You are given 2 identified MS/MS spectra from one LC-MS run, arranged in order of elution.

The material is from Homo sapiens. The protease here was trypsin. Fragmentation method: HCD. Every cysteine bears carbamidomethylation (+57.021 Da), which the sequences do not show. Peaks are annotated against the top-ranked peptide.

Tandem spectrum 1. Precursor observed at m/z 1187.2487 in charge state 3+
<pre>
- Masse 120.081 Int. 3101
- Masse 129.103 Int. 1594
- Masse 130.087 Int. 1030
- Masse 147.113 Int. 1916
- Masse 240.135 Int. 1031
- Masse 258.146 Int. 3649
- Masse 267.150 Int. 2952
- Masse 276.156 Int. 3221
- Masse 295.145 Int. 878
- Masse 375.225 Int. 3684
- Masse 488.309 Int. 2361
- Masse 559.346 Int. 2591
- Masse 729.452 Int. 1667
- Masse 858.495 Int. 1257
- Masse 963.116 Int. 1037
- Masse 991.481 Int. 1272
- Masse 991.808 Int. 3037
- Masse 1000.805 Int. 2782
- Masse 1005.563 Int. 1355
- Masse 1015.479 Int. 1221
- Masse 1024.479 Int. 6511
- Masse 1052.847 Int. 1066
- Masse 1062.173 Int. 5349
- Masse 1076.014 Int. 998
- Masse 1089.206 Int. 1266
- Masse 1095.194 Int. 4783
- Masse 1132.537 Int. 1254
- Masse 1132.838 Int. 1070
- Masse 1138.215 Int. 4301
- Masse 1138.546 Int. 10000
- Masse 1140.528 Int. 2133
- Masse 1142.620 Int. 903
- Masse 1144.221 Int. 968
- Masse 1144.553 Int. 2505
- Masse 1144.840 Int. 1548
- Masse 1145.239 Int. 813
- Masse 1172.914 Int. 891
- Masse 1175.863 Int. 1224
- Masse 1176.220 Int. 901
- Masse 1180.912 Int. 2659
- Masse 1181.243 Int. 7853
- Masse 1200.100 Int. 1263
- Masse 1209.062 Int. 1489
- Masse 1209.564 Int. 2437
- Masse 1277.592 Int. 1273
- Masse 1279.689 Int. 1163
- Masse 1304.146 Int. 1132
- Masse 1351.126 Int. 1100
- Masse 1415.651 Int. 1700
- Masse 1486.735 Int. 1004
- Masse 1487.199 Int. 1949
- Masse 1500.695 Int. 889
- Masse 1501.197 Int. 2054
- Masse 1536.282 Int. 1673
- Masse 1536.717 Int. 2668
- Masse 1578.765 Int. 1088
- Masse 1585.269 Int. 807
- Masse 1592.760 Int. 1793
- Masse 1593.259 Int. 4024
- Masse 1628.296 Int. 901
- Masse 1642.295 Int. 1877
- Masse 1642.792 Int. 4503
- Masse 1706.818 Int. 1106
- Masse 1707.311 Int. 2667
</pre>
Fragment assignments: imm F (120.08) | y1-H2O+ (129.10) | y1-NH3+ (130.09) | y1+ (147.11) | y2-H2O+ (258.15) | a2+ (267.15) | y2+ (276.16) | b2+ (295.15) | y3+ (375.23) | y4+ (488.31) | y5+ (559.35) | y7+ (729.45) | y8+ (858.50) | y9+ (1005.56) | b16++ (1076.01) | b17++ (1140.53) | y10+ (1142.62) | prec-H2O+++ (1180.91) | prec-NH3+++ (1181.24) | b18++ (1209.06) | b18++ isotope (1209.56) | b19++ (1277.59) | y11+ (1279.69) | b20++ (1351.13) | b21++ (1415.65) | b23++ (1500.70) | b23++ isotope (1501.20) | b25++ (1592.76) | b25++ isotope (1593.26) | b26++ (1642.30) | b26++ isotope (1642.79) | b27++ (1706.82) | b27++ isotope (1707.31)
Best hit: FFGNTWAEMYRNRYWKEHHFEGIALVEK isolated at M+1 90%

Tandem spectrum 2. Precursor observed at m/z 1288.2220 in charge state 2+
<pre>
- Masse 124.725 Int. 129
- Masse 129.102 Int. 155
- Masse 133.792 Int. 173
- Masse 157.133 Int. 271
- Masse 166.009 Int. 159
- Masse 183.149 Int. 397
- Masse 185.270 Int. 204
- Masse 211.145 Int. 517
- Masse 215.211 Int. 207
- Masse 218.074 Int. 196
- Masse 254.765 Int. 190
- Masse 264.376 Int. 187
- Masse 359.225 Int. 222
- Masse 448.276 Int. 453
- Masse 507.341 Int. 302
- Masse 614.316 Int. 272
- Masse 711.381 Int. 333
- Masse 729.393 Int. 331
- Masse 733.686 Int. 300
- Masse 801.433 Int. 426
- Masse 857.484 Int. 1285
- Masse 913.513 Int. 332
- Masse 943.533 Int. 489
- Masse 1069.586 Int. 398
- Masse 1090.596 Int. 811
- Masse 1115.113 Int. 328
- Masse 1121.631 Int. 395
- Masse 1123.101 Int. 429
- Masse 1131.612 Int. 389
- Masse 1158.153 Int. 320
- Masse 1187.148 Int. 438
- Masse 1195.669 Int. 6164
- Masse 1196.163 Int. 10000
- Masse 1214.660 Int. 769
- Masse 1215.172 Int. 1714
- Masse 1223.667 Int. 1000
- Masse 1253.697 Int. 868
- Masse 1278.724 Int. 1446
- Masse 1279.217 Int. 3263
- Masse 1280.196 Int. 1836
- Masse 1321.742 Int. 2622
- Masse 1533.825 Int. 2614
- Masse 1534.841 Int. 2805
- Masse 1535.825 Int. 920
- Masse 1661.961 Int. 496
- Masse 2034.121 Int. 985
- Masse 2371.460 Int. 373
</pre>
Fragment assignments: y1-H2O+ (129.10) | a2+ (157.13) | internal-IP-CO (183.15) | internal-IP (211.15) | y4+ (448.28) | y7-NH3+ (801.43) | b9+ (913.51) | y19++ (1090.60) | y9+ (1121.63) | y21-NH3++ (1187.15) | y21++ (1195.67) | y21++ isotope (1196.16) | b22++ (1214.66) | b12+ (1253.70) | prec-H2O++ (1278.72) | prec-NH3++ (1279.22) | y11+ (1321.74) | y13+ (1533.83) | y13+ isotope (1534.84)
Best hit: AIPLFGNSLKPDSLRFQLETSLK isolated at M+1 90%